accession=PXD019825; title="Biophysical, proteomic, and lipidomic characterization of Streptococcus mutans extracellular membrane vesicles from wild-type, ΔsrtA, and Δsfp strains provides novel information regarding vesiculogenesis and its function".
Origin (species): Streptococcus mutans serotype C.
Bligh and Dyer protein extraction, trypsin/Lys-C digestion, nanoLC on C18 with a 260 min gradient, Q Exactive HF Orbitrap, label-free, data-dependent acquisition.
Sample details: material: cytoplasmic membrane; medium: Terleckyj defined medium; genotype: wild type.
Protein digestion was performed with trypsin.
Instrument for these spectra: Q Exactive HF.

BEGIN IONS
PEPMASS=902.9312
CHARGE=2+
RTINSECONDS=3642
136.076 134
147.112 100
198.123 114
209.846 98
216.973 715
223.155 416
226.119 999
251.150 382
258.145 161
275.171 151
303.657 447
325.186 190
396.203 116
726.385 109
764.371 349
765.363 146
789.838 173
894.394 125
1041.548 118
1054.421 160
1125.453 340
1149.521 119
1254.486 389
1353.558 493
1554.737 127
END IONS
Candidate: LLPQVEAC[+57.0215]ENNFDQK
Certainty: 99%
Modifications: carbamidomethylation on C8
Monoisotopic mass: 1803.8461 Da
Precursor mass error: +0.9 ppm
Bond coverage: 9 of 14
Species: Streptococcus mutans
Order taken from the database: P3-Q4, N10-D13
Fragment annotation: [(1353.558, "y11"), (1254.486, "y10"), (1125.453, "y9"), (325.186, "internal PQV"), (789.838, "y13 2+"), (258.145, "y2-NH3"), (1054.421, "y8"), (275.171, "y2"), (765.363, "y6"), (894.394, "y7"), (147.112, "y1")]